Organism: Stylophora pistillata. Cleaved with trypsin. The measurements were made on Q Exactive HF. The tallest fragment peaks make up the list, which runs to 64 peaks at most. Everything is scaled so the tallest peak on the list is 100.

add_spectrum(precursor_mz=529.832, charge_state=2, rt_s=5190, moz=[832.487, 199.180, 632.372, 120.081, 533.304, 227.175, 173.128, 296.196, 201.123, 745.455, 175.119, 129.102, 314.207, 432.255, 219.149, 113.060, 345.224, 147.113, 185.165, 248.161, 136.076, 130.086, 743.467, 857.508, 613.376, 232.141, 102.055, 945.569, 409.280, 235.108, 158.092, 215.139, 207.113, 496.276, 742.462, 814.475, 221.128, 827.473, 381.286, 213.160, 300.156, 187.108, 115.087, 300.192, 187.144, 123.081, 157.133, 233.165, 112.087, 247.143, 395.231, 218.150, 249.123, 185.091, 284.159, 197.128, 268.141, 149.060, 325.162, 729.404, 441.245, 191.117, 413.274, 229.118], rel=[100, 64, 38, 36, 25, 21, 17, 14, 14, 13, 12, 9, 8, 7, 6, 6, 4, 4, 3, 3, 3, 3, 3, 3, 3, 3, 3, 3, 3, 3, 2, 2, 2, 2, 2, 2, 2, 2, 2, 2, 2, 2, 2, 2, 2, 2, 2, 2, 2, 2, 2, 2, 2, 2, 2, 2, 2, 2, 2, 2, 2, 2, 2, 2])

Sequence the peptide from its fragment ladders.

The uncharged mass of the precursor at m/z 529.832 (2+) is 1057.649 Da.

y ladder, read from the C-terminal end, beginning with water plus a proton (19.018):
y1 175.119: +156.101 = R
y2 232.141: +57.022 = G
y3 345.224: +113.083 = L/I
y4 432.255: +87.031 = S
y5 533.304: +101.049 = T
y6 632.372: +99.068 = V
y7 745.455: +113.083 = L/I
y8 832.487: +87.032 = S
y9 945.569: +113.082 = L/I
Last y -> MH+ (whole peptide): 113.09 = L/I

Reading the b ions from the N-terminus, with a proton (1.007) as the start:
b2 227.175: +226.168 = a mass that would fit L/I + L/I
b3 314.207: +87.032 = S

The assignment is LISIVTSLGR, and calculation gives its mass as 1057.650 Da. These steps cannot tell L from I.

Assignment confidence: 99%
Fragment matches: 112.087 = immonium R-NH3, 158.092 = y1-NH3, 173.128 = int. IS-CO, 175.119 = y1, 185.165 = int. IV-CO, 199.180 = a2, 201.123 = int. IS, 213.160 = int. IV, 227.175 = b2, 232.141 = y2, 296.196 = b3-H2O, 300.192 = int. SIV, 314.207 = b3, 345.224 = y3, 409.280 = b4-H2O, 413.274 = int. ISIV, 432.255 = y4, 533.304 = y5, 632.372 = y6, 745.455 = y7, 814.475 = y8-H2O, 832.487 = y8, 945.569 = y9